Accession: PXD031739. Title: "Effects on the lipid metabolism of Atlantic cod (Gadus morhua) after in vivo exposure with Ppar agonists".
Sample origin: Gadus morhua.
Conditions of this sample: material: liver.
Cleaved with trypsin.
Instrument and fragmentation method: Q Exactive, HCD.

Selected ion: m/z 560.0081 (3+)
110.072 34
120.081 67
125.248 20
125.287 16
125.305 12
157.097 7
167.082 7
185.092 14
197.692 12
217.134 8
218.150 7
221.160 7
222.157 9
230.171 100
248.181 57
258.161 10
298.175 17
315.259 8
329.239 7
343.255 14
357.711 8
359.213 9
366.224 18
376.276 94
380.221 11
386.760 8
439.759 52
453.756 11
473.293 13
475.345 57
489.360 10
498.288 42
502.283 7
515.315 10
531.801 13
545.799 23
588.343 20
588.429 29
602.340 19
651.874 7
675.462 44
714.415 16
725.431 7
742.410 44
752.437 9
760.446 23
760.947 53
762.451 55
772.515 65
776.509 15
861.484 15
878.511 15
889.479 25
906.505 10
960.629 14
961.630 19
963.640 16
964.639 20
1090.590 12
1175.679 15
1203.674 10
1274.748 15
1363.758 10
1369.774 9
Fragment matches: {"376.28": "y1", "475.35": "y2", "588.43": "y3", "675.46": "y4", "772.52": "y5", "386.76": "y5^2+", "359.21": "b1", "515.32": "b2", "258.16": "b2^2+", "380.22": "b4^2+", "906.51": "b5", "453.76": "b5^2+", "502.28": "b6^2+", "1090.59": "b7", "545.80": "b7^2+", "1203.67": "b8", "602.34": "b8^2+", "651.87": "b9^2+", "498.29": "b2-NH3", "298.18": "b3-NH3^2+", "742.41": "b4-NH3", "889.48": "b5-NH3", "878.51": "a5", "1175.68": "a8", "157.10": "int. PS-CO", "167.08": "int. PS-H2O", "185.09": "int. PS", "120.08": "immonium F", "230.17": "cleaved tag"}
Top hit: [+229.1629]-ERPFFPSLVK[+229.1629]
Posterior probability: 99%
Modified residues: a TMT 6/10/11-plex tag on the N-terminus and a TMT 6/10/11-plex tag on K10
Monoisotopic mass: 1677.0020 Da
Precursor mass error: +0.3 ppm
Measured neutral mass: 1677.002 Da
Stretches of unproven order: P3-F4